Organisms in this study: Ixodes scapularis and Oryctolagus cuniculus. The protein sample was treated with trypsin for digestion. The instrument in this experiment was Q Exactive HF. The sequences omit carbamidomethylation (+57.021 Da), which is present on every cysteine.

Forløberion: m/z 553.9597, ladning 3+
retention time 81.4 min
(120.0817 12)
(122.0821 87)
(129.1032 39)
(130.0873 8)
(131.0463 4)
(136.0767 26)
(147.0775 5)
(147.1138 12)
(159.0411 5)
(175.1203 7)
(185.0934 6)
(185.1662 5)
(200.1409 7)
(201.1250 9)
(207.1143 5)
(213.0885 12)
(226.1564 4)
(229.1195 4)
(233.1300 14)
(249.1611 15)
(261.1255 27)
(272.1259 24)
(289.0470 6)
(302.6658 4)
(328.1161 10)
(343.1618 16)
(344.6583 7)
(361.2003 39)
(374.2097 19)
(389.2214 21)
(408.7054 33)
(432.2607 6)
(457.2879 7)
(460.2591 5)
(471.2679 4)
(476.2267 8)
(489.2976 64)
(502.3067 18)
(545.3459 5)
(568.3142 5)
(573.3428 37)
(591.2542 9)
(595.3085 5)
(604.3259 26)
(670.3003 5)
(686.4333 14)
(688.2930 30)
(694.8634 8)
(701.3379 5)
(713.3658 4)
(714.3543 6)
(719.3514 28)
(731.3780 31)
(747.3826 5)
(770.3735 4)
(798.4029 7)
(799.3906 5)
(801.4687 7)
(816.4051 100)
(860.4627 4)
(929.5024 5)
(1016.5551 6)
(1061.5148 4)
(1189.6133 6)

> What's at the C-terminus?
Lysine [K].

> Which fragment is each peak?
y1 +K at 147.1138 | y3 +WR at 489.2976 | y4 +D at 604.3259 | y4++ at 302.6658 | y5 +D at 719.3514 | y6 +P at 816.4051 | y6++ at 408.7054 | y9 +PYI at 1189.6133 | y9++ at 595.3085 | b1 +[+43.0058]-D at 159.0411 | b2 +L at 272.1259 | b3 +A at 343.1618 | b5 +KP at 568.3142 | b6 +Y at 731.3780 | y1-H2O at 129.1032 | y1-NH3 at 130.0873 | y5-H2O at 701.3379 | y6-H2O at 798.4029 | b6-H2O at 713.3658 | b6-NH3 at 714.3543 | a1 at 131.0463 | internal-PD-CO at 185.0934 | internal-AK at 200.1409 | internal-PD at 213.0885 | internal-KP at 226.1564 | internal-PY-CO at 233.1300 | internal-PY at 261.1255 | internal-PDD at 328.1161 | internal-PYI at 374.2097 | internal-KPY at 389.2214 | internal-AKPY at 460.2591 | internal-KPYI at 502.3067 | internal-PDDWR at 670.3003 | Imm-Y at 136.0767

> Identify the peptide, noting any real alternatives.
[+43.0058]-DLAKPYIPDDWRK
Probability correct: 0.85

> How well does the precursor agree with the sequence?
Calculated m/z: 553.9545; error: +9.4 ppm.